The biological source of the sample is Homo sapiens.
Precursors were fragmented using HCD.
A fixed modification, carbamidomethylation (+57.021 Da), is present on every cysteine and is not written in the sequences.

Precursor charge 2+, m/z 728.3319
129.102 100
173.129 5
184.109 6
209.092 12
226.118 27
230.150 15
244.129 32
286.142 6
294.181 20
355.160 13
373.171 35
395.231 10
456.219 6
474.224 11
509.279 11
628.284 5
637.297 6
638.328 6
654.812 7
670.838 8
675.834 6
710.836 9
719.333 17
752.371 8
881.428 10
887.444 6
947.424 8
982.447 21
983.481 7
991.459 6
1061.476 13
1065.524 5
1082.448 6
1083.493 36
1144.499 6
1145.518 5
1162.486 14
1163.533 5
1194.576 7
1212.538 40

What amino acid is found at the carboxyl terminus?
Phenylalanine (F)

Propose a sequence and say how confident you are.
DKETTENENTKF - 99%

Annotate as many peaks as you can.
y10 1212.538
y9 1083.493
b3 373.171
b2 244.129
b2-18 226.118
y8 982.447
y2 294.181
prec-18^2 719.333
internal TK 230.150
b10 1162.486
b3-18 355.160
b4 474.224
y3 395.231